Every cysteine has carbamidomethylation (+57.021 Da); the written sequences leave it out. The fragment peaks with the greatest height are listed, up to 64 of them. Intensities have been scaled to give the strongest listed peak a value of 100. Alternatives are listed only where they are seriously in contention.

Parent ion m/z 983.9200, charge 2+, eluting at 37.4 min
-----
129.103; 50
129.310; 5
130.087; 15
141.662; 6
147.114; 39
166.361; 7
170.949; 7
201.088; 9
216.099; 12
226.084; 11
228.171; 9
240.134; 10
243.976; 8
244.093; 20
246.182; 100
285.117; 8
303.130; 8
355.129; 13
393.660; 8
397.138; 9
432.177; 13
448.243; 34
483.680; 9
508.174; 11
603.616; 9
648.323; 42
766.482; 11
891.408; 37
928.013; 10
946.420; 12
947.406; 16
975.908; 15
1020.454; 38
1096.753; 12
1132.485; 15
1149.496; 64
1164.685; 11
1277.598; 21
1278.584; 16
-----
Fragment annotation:
* 147.114 = y1 +K
* 246.182 = y2 +V
* 448.243 = y4 +SD
* 648.323 = y6 +AE
* 891.408 = y8 +NE
* 1020.454 = y9 +E
* 1149.496 = y10 +E
* 1277.598 = y11 +K
* 303.130 = b3 +STN
* 432.177 = b4 +E
* 947.406 = b8
* 129.103 = y1-H2O
* 130.087 = y1-NH3
* 228.171 = y2-H2O
* 285.117 = b3-H2O
* 201.088 = internal EA
* 216.099 = internal TN
* 226.084 = internal NE-H2O
* 244.093 = internal NE
Call: STNEEEKEENEAESDVK
Reliability: fairly high, 90%
Modified residues: none | Formula: C77H123N21O39 | Calculated monoisotopic mass: 1965.8287 Da | Cleavages seen: 10 of 16 | Protein's organism: Homo sapiens | Residues the ladder does not order: S1-N3, N10-E11, A12-E13, S14-D15

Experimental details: The sample under study is from Homo sapiens. The technique used to fragment the peptides was HCD.